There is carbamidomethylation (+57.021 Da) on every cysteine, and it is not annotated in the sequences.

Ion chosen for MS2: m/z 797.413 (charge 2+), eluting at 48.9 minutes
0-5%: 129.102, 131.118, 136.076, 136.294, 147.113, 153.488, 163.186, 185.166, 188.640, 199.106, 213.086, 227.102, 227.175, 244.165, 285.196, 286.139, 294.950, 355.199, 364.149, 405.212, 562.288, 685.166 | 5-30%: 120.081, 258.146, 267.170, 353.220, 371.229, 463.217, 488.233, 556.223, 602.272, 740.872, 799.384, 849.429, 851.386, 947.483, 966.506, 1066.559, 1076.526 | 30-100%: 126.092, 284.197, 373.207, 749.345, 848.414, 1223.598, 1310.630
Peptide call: IK[Acetyl]SFEVVFNDPEK
Estimated confidence: 50%
Alternative assignments: [Acetyl]-IKSFEVVFNDPEK [45%]
The peaks do not settle the modification site.
Protein: Thioredoxin-interacting protein (TXNIP, Q9H3M7)
Position in protein: 7-19
Measured neutral mass: 1592.811 Da
Fragment assignments under the best match: 120.08 immonium F, 126.09 immonium K(ac)-NH3, 129.10 y1-H2O, 147.11 y1, 199.11 int PE-CO, 213.09 int DP, 227.10 int PE, 258.15 y2-H2O, 267.17 b2-NH3, 284.20 b2, 353.22 b3-H2O, 355.20 y3-H2O, 364.15 int SFE, 371.23 b3, 373.21 y3, 405.21 int K[Acetyl]SF, 463.22 int SFEV, 488.23 y4, 602.27 y5, 740.87 y12++, 749.35 y6, 848.41 y7, 947.48 y8, 1076.53 y9, 1223.60 y10, 1310.63 y11

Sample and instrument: The sample was sourced from Homo sapiens. The proteins were cleaved with trypsin. These are HCD spectra.